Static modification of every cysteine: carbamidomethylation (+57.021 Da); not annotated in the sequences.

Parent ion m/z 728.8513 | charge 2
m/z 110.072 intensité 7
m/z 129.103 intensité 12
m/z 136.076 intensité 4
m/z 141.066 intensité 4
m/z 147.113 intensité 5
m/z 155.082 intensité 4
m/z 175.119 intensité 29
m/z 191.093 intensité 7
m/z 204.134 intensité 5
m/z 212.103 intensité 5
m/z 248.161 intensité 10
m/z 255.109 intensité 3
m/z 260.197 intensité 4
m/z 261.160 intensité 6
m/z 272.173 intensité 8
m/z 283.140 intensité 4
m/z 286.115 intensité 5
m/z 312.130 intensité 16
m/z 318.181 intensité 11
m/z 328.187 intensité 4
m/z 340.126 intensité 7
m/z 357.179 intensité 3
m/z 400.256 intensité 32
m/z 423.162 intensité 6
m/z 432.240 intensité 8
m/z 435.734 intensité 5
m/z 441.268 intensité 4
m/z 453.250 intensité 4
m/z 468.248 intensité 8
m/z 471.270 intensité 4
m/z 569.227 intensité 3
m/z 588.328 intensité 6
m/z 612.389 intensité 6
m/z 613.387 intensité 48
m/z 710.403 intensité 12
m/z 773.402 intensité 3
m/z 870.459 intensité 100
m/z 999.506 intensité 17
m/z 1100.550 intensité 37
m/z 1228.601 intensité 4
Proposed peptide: GGNGATEPGQGVWAR (0.99)
Mass error: +1.8 ppm | Matched intensity: 49% | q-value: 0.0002 | Protein match: Peptide chain release factor 1 (prfA, A0ABY3YZS3) | Residues whose order the peaks leave open: G1-N3, G9-Q10, G11-V12, W13-A14
Annotated peaks:
* 155.082 = int(PG)
* 175.119 = y(1)
* 283.140 = int(PGQ)
* 286.115 = b(4)
* 340.126 = b(5)-NH3
* 432.240 = y(3)
* 435.734 = y(8)++
* 569.227 = b(7)-H2O
* 588.328 = y(5)
* 773.402 = y(7)
* 870.459 = y(8)
* 999.506 = y(9)
* 1100.550 = y(10)
* 1228.601 = y(12)

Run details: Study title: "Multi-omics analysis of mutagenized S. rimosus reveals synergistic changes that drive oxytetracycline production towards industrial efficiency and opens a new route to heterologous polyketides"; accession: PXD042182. Taxon: Streptomyces rimosus subsp. rimosus. Recorded for this sample: material: cells. The protein sample was treated with trypsin for digestion. What were the spectra measured on? Q Exactive HF. Fragment peaks have been charge-reduced to 1+ wherever their charge could be determined.